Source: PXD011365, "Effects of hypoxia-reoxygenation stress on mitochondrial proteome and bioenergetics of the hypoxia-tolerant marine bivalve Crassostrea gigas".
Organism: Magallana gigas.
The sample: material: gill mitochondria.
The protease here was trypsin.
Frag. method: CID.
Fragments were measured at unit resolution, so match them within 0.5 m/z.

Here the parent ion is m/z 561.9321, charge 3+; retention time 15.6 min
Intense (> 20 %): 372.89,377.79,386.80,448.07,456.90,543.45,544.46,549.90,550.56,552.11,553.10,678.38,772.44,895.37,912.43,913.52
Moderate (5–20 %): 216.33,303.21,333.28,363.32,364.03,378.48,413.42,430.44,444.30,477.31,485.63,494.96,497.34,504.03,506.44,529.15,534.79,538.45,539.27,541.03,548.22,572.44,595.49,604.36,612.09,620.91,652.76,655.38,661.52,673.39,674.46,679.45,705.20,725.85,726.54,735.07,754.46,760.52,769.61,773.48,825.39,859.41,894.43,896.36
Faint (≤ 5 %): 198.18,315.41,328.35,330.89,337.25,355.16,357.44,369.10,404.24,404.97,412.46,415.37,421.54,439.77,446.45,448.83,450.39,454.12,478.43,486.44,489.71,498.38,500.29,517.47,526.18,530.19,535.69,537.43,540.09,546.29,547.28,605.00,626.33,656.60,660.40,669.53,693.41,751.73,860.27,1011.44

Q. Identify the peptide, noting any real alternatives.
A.
1. SKIDQTVSM(+15.99)NSNSEK (99%)

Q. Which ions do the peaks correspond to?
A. b(2)-18 = 198.18, y(3) = 363.32, b(7)-18(2+) = 377.79, b(7)(2+) = 386.80, y(7)(2+) = 413.42, b(8)(2+) = 430.44, b(4) = 444.30, y(8)(2+) = 456.90, y(4) = 477.31, y(4) isotope = 478.43, b(9)-18(2+) = 494.96, y(9)-18(2+) = 497.34, b(9)(2+) = 504.03, y(9)(2+) = 506.44, y(5)-18 = 546.29, b(5) = 572.44, b(11)(2+) = 604.36, y(11)(2+) = 620.91, b(6)-18 = 655.38, b(12)(2+) = 661.52, b(6) = 673.39, b(6) isotope = 674.46, y(6) = 678.38, y(6) isotope = 679.45, y(13)(2+) = 735.07, b(7)-18 = 754.46, b(14)-18(2+) = 760.52, b(14)(2+) = 769.61, b(7) = 772.44, b(7) isotope = 773.48, y(7) = 825.39, b(8) = 859.41, b(8) isotope = 860.27, y(8)-18 = 894.43, y(8)-17 = 895.37, y(8)-17 isotope = 896.36, y(8) = 912.43, y(8) isotope = 913.52, y(9) = 1011.44

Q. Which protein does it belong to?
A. EGF-like domain-containing protein (A0A8W8MS51), residues 1094 to 1108 (shared; other genes: 7).

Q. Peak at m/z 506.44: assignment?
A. The annotation at m/z 506.44 is y(9)(2+), which stands for the last 9 residues (VSMNSNSEK), charge 2+.

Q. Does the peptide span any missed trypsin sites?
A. Total missed: 1 (after K2).